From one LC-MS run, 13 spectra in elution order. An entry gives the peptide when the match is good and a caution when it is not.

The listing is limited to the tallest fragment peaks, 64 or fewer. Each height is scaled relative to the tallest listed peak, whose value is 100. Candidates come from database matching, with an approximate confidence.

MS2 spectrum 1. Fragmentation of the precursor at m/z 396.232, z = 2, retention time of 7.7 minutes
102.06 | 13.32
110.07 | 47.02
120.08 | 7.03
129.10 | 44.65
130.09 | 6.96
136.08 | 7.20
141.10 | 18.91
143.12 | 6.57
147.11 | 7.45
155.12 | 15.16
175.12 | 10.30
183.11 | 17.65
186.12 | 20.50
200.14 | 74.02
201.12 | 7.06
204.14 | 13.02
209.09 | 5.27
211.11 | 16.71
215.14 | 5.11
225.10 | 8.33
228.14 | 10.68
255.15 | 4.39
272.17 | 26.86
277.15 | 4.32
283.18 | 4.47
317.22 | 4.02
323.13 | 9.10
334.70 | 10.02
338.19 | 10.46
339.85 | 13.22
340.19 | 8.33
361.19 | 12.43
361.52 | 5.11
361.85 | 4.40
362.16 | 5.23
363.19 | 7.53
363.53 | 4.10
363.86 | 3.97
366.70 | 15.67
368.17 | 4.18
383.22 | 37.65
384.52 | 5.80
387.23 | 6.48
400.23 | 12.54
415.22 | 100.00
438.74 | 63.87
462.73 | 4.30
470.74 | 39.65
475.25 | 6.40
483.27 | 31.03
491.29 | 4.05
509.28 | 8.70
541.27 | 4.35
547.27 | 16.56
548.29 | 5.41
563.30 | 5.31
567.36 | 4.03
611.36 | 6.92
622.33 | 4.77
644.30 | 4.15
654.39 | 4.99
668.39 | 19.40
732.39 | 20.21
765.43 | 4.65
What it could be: no confident match

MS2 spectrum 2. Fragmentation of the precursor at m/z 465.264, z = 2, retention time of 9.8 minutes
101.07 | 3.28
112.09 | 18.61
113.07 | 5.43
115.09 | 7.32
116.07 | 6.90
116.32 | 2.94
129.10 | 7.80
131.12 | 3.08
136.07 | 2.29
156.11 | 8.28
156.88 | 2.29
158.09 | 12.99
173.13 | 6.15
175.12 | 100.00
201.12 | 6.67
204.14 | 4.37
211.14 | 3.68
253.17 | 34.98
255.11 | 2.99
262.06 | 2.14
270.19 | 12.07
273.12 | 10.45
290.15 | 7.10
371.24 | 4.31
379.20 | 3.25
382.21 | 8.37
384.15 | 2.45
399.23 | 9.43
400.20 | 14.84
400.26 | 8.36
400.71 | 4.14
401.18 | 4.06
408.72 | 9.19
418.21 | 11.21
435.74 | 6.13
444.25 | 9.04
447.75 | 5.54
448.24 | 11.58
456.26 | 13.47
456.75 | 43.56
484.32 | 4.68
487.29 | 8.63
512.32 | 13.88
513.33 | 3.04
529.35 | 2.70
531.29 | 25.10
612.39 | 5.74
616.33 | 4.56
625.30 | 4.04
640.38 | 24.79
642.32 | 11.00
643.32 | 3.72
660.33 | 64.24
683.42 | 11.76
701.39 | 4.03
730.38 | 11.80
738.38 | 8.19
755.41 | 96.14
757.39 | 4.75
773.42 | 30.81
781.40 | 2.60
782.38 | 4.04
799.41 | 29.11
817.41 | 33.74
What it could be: {"LRELQDR": 0.95}
Formula: C38H68N14O13
Intensity explained: 69%
Order not fixed by the main ion series: none
Interpreted peaks:
175.12 → y1
755.41 → b6
660.33 → y5
456.75 → precursor-NH3²⁺
253.17 → b2-NH3
799.41 → y6-NH3
531.29 → y4
640.38 → b5
112.09 → imm R-NH3
512.32 → b4
456.26 → precursor-H2O²⁺
158.09 → y1-NH3
270.19 → b2
418.21 → y3
642.32 → y5-H2O
273.12 → y2-NH3
399.23 → b3
408.72 → y6²⁺
382.21 → b3-NH3
738.38 → b6-NH3
290.15 → y2
612.39 → a5
484.32 → a4
371.24 → a3
401.18 → y3-NH3
101.07 → imm Q

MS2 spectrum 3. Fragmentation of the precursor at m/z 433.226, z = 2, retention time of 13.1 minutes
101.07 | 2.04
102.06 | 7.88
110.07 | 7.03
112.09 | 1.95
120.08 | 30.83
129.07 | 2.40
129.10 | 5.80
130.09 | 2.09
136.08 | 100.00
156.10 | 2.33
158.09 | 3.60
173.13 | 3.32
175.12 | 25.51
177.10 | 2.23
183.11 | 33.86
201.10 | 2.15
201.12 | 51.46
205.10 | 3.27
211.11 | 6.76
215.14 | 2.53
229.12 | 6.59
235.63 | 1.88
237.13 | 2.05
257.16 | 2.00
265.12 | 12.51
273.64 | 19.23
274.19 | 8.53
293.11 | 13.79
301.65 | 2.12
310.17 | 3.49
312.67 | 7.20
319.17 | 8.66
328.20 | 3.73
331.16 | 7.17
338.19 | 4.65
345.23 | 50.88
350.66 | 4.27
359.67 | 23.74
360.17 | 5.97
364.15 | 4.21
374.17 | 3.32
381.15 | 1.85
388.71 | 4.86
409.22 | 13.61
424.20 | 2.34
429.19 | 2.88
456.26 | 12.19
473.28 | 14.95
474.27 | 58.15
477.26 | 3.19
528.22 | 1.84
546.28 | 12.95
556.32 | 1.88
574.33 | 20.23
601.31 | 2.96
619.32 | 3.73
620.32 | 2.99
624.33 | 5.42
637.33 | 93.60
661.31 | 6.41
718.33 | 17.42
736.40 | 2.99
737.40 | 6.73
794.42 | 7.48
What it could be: {"EVYEAVR": 0.98}
Formula: C38H60N10O13
Intensity explained: 61%
Order not fixed by the main ion series: none
Interpreted peaks:
136.08 → imm Y
637.33 → y5
474.27 → y4
201.12 → a2
345.23 → y3
175.12 → y1
293.11 → int. YE
265.12 → int. YE-CO
456.26 → y4-H2O
319.17 → y5²⁺
274.19 → y2
102.06 → a1
211.11 → b2-H2O
229.12 → b2
364.15 → int. YEA
619.32 → y5-H2O
328.20 → y3-NH3
158.09 → y1-NH3
310.17 → y5-H2O²⁺
374.17 → b3-H2O
736.40 → y6
257.16 → y2-NH3
112.09 → imm R-NH3

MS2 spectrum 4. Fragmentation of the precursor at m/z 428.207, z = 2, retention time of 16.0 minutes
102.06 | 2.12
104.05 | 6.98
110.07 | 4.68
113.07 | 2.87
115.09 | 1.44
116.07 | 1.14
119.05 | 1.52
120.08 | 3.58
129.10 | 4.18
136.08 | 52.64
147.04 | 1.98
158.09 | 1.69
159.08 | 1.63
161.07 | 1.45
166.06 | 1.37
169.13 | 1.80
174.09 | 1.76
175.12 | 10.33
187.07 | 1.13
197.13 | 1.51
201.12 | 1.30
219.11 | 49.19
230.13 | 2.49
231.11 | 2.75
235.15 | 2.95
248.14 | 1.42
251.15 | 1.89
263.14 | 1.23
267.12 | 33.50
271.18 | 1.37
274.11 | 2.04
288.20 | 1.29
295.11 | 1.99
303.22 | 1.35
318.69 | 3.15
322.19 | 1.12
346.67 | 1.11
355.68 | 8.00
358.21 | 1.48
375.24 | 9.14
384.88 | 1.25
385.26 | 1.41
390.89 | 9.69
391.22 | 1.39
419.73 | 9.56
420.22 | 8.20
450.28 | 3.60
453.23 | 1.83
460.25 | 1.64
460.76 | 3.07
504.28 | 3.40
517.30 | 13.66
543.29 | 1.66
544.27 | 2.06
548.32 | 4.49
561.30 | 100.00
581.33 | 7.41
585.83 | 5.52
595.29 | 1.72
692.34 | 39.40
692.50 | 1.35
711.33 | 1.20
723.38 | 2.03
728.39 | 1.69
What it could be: {"FM(ox)GELSR": 0.55, "something else": 0.45}
Interpreted peaks:
561.30 → y5
267.12 → a2
175.12 → y1
375.24 → y3
104.05 → imm M
120.08 → imm F
504.28 → y4
231.11 → b2-CH4SO
102.06 → imm E
544.27 → y5-NH3
295.11 → b2
158.09 → y1-NH3
543.29 → y5-H2O
358.21 → y3-NH3

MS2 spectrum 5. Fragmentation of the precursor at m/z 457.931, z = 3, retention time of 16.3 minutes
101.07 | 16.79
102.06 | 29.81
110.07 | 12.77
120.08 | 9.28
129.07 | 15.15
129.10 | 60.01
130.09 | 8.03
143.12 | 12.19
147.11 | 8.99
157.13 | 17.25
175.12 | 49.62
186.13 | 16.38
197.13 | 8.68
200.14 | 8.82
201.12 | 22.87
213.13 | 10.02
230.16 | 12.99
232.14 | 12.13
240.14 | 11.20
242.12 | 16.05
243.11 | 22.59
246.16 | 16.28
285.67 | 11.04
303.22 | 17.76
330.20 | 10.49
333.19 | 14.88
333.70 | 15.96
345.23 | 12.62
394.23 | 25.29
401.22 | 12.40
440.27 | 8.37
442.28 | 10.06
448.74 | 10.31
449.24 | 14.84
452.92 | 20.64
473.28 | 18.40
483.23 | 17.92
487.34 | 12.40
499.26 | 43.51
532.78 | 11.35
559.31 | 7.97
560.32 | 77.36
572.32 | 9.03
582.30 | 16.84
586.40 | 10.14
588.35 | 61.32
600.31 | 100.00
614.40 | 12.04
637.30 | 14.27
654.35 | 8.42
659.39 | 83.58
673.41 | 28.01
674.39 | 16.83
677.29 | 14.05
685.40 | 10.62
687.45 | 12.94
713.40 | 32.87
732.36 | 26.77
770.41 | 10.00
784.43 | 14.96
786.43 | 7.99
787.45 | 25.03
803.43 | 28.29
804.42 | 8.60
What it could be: {"RGLGDTLAEGVKR": 0.98}
Formula: C57H102N20O19
Intensity explained: 39%
Order not fixed by the main ion series: R1-D5, G10-V11
Interpreted peaks:
600.31 → b6
659.39 → y6
588.35 → y5
175.12 → y1
499.26 → b5
713.40 → b7
102.06 → imm E
303.22 → y2
582.30 → b6-H2O
784.43 → b8
230.16 → y4²⁺
285.67 → y5-H2O²⁺
685.40 → a7
330.20 → y6²⁺
442.28 → y4-NH3
572.32 → a6

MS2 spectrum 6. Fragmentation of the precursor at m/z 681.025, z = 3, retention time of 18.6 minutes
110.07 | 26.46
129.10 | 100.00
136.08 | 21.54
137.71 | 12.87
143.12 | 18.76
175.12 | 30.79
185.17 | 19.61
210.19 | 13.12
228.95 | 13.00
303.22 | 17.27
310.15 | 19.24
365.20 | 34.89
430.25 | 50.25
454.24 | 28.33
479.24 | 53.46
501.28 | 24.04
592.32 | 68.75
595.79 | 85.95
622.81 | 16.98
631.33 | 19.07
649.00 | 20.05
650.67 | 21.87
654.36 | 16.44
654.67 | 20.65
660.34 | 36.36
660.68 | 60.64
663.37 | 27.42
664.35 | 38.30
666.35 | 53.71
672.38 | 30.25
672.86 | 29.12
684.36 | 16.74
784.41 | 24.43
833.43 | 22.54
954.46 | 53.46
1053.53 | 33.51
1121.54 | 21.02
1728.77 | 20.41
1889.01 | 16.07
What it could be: none found

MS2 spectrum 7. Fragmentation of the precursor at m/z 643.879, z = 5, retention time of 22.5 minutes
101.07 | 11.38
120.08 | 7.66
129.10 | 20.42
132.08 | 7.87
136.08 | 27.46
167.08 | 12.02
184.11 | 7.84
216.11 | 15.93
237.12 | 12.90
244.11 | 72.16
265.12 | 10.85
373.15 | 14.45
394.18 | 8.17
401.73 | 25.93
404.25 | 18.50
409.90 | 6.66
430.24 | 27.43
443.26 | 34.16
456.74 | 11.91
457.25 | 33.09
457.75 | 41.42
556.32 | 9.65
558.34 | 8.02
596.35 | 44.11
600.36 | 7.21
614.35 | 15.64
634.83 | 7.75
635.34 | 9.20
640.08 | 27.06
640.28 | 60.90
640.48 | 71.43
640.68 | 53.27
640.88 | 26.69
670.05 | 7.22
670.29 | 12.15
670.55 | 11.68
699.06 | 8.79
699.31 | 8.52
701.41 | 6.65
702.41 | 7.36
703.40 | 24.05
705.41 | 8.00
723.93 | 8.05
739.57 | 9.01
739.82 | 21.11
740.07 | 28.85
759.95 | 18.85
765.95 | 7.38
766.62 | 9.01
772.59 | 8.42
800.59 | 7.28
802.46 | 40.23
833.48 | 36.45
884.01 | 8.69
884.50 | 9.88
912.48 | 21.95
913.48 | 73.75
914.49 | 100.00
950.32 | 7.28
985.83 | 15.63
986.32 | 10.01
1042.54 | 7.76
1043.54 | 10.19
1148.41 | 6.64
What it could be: unidentified

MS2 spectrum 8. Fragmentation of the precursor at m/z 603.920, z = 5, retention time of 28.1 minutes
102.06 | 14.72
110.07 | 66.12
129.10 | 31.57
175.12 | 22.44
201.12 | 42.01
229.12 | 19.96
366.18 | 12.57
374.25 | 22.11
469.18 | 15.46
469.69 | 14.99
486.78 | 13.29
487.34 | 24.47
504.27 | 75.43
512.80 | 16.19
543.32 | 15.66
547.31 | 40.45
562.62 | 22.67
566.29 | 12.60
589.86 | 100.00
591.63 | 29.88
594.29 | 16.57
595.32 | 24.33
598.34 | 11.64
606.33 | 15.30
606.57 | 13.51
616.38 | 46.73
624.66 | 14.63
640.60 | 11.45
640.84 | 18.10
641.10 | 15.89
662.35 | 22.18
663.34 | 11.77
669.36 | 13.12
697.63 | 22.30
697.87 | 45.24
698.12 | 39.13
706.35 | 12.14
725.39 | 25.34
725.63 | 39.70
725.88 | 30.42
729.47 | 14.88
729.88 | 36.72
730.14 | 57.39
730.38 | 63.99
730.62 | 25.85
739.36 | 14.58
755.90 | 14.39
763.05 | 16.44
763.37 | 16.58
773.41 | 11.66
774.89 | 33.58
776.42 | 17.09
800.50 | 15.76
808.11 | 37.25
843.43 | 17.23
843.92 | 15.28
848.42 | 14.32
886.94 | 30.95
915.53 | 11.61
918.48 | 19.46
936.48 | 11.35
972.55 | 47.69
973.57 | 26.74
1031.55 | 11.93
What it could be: no reliable match

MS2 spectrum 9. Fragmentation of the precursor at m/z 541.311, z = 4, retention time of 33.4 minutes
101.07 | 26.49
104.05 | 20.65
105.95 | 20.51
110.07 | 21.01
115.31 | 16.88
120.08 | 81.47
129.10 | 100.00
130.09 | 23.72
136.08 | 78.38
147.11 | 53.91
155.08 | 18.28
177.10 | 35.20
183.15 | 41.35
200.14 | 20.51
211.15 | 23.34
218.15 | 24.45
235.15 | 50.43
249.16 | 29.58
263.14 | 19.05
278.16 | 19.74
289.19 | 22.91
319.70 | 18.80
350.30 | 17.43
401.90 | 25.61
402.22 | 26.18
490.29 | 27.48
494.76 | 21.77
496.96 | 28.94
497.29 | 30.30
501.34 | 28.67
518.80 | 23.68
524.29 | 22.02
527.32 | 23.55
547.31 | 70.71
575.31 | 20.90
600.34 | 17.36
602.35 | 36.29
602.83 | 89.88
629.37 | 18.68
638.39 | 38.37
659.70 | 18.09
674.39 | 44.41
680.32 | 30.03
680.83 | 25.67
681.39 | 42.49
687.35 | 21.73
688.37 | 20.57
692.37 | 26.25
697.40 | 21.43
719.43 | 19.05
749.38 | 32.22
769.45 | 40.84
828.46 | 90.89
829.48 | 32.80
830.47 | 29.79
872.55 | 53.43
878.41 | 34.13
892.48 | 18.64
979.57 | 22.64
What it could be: none found

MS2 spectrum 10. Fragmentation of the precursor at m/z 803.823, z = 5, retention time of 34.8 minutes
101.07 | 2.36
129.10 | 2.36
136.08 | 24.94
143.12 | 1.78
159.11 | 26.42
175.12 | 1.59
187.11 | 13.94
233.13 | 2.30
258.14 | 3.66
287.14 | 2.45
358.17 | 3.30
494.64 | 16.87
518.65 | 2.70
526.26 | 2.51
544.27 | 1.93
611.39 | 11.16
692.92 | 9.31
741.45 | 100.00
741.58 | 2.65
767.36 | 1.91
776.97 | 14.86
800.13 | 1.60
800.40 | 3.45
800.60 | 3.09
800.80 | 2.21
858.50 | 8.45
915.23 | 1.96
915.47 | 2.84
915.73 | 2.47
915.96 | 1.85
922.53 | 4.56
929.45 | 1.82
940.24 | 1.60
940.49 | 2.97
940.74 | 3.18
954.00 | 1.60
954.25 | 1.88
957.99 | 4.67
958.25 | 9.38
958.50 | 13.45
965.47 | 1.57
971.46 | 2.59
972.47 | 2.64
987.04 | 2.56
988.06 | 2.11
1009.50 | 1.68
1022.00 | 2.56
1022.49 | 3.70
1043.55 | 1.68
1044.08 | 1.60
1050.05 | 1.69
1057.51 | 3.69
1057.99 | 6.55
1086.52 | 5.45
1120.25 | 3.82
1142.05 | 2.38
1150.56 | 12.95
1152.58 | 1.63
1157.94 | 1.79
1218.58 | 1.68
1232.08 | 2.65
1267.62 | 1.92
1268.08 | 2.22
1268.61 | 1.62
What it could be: {"SVATNALGEDYMKTHPDVLEQYAPYGLTK(ac)PIPANLR": 0.80, "something else": 0.20}
Interpreted peaks:
159.11 → a2
136.08 → imm Y
187.11 → b2
1150.56 → b21²⁺
1086.52 → b20²⁺
922.53 → y16²⁺
1120.25 → y29³⁺
1022.49 → b28³⁺
258.14 → b3
800.40 → precursor-NH3⁵⁺
358.17 → int. ATNA
800.60 → precursor-NH3⁵⁺ isotope
1232.08 → b22²⁺
987.04 → y17²⁺
1022.00 → b19²⁺
526.26 → b6-H2O
287.14 → int. ATN
1142.05 → b21-NH3²⁺
101.07 → imm Q
800.80 → precursor-NH3⁵⁺ 2nd isotope
544.27 → b6
1267.62 → b23²⁺
767.36 → b21³⁺
1157.94 → y30³⁺
143.12 → imm K(ac)
1043.55 → y18²⁺
175.12 → y1
965.47 → b18²⁺

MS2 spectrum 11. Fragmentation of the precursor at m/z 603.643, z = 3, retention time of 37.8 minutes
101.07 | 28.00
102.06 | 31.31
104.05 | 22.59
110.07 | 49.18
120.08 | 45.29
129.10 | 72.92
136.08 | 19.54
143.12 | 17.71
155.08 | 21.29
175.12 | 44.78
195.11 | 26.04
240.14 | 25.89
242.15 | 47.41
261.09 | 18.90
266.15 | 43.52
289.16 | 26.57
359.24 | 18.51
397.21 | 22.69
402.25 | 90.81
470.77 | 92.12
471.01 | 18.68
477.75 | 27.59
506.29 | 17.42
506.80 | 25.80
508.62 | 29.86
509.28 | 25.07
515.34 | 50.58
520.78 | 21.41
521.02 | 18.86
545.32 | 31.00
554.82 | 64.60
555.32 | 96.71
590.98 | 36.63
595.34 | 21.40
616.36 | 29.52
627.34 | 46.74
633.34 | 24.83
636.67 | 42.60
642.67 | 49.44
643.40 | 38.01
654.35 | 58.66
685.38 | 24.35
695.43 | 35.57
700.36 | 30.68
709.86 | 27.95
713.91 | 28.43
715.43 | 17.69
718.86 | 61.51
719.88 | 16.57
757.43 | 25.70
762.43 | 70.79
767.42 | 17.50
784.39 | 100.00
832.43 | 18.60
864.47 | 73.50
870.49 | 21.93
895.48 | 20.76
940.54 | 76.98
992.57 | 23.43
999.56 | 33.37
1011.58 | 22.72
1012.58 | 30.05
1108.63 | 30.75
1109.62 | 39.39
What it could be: none found

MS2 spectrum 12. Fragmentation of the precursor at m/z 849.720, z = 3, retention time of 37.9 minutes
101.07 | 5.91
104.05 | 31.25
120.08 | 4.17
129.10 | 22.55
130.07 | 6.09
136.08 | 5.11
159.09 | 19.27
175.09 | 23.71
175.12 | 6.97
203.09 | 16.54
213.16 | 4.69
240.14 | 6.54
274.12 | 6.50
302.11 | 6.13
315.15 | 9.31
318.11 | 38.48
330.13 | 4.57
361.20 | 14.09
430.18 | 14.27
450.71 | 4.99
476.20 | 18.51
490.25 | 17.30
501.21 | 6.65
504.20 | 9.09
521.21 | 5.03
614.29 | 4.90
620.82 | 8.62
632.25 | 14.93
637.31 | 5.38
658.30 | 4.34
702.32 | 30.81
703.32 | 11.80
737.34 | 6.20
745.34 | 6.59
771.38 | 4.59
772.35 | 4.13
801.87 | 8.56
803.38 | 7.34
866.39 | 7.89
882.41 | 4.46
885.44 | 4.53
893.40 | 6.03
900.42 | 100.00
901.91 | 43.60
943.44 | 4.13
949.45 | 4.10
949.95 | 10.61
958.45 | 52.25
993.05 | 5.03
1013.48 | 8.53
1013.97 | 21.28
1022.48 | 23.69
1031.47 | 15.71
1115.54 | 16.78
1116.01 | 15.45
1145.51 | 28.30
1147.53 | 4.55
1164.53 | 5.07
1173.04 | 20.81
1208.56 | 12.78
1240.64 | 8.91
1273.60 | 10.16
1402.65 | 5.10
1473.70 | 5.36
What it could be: {"MADWQIAEEAEK(ac)NM(ox)PTPGEWR": 0.99}
Formula: C110H163N29O37S2
Intensity explained: 66%
Order not fixed by the main ion series: K12-G18
Interpreted peaks:
958.45 → y16²⁺
901.91 → y15²⁺
318.11 → b3
104.05 → imm M
1145.51 → b10
175.09 → a2
1022.48 → y17²⁺
1013.97 → y17-NH3²⁺
1173.04 → y19²⁺
159.09 → imm W
476.20 → a4
490.25 → y3
1115.54 → y18²⁺
203.09 → b2
632.25 → b5
430.18 → int. DWQ
361.20 → y2
1208.56 → y20²⁺
949.95 → y16-NH3²⁺
1273.60 → y10
315.15 → int. WQ
504.20 → b4
801.87 → y13²⁺
1013.48 → y17-H2O²⁺
866.39 → y14²⁺
175.12 → y1
501.21 → int. ADWQ
745.34 → b6
274.12 → int. DW-CO
737.34 → y12²⁺
302.11 → int. DW
893.40 → y15-NH3²⁺
101.07 → imm Q
637.31 → y10²⁺
1473.70 → y12
1402.65 → y11
1164.53 → y19-NH3²⁺
330.13 → int. AEE
949.45 → y16-H2O²⁺

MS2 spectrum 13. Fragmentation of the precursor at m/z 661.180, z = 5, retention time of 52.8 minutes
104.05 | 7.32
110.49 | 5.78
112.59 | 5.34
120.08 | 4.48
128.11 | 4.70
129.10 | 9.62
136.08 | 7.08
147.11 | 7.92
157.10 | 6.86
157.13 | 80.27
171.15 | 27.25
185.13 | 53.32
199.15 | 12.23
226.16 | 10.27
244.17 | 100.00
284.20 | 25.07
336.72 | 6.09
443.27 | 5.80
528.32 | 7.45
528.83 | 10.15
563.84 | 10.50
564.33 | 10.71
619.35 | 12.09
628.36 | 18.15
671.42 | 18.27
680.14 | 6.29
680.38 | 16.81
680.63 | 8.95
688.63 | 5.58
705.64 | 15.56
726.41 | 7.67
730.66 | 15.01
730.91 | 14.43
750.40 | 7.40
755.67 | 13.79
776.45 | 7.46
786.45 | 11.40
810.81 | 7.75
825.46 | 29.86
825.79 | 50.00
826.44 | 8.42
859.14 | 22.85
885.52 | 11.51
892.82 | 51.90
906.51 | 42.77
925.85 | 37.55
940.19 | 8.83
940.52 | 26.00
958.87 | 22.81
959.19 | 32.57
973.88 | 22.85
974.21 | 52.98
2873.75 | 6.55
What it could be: unassigned

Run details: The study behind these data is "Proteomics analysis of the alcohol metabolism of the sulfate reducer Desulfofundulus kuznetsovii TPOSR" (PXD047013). The sample material stems from Desulfofundulus sp. TPOSR. Recorded for this sample: strain: TPOSR (DSM 110707); genome: GCF_011393055.1; material: cells; treatment: lactate (20 mM) as electron donor; time: mid-exponential phase. Protein digestion was performed with trypsin. Setup: Orbitrap Exploris 480, HCD.